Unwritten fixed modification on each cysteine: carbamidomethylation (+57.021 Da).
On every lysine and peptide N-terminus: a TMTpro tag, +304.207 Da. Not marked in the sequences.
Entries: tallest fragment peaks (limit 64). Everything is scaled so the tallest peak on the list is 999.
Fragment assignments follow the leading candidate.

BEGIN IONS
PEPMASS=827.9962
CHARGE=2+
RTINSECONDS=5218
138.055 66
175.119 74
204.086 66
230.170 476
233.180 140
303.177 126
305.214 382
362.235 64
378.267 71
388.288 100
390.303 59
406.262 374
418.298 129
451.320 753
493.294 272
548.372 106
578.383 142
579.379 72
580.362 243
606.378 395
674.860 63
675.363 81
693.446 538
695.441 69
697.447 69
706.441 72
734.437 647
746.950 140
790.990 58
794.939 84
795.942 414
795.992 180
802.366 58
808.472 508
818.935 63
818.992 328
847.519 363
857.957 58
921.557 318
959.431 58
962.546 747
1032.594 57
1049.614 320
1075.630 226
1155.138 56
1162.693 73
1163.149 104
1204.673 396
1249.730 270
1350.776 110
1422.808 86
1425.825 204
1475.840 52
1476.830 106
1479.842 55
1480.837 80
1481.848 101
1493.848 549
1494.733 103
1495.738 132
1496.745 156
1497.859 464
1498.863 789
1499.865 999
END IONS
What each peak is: 451.320 y1 +K; 580.362 y2 +E; 693.446 y3 +L; 808.472 y4 +D; 921.557 y5 +I; 1049.614 y6 +Q; 1162.693 y7 +I; 1249.730 y8 +S; 406.262 b1 +T; 493.294 b2 +S; 606.378 b3 +I; 734.437 b4 +Q; 847.519 b5 +I; 962.546 b6 +D; 1075.630 b7 +L; 1204.673 b8 +E; 1032.594 y6-17; 378.267 a1; 578.383 a3; 706.441 a4; 818.992 prec-18^2+; 305.214 whole tag
Match: TSIQIDLEK - very high
PTMs: only the fixed ones; Error: -1.2 ppm; Explained intensity: 52%; Bonds covered: 8 of 8; Source protein: Inhibitor of nuclear factor kappa-B kinase subunit beta (IKBKB, O14920); Residues: 488-496; Species: Homo sapiens; Observed mass: 1653.978 Da

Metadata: Sample organism: Homo sapiens. Conditions of this sample: strain: GSC456; material: glioblastoma stem cells; health: glioblastoma; fraction: 04. Proteins were proteolysed with trypsin. Measured on Orbitrap Fusion Lumos (HCD).